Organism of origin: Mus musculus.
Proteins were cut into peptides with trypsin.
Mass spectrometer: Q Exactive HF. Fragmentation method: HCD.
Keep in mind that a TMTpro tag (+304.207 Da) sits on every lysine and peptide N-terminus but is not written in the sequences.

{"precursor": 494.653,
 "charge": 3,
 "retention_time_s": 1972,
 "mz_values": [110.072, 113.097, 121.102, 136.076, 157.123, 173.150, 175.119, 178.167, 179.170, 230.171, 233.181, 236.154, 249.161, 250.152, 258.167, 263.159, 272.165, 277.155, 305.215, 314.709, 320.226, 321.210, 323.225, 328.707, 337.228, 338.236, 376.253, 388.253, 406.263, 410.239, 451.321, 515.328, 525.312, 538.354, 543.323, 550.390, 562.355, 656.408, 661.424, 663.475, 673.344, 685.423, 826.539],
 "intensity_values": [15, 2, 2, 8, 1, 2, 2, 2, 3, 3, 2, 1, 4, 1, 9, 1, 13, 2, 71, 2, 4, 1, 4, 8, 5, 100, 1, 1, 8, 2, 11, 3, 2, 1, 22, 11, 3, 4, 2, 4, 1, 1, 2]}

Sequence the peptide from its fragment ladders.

The neutral mass of the precursor (m/z 494.653, 3+) is 1480.937 Da.

The y ions, taken from the C-terminus, build up from water plus a proton (19.018):
y1 451.321: +432.303 = K(+304.21)
y2 550.390: +99.069 = V
y3 663.475: +113.085 = L/I
y4 826.539: +163.064 = Y
Beyond the last y ion, up to the whole peptide (MH+): 655.41 = a gap, left open

b ions read from the N-terminal end; the starting point is a proton (1.007):
b1 406.263: +405.256 = T with the terminal +304.21
b2 543.323: +137.060 = H
b3 656.408: +113.085 = L/I

It matches THLYIVK, which is 1480.926 Da by calculation. The masses do not tell L from I, so that choice is not read from the ladders.

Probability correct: 0.99
Fragment annotation:
  451.321 y1
  550.390 y2
  663.475 y3
  826.539 y4
  406.263 b1
  543.323 b2
  272.165 b2²⁺
  656.408 b3
  328.707 b3²⁺
  410.239 b4²⁺
  525.312 b2-H2O
  263.159 b2-H2O²⁺
  515.328 a2
  110.072 immonium H
  136.076 immonium Y
  305.215 cleaved tag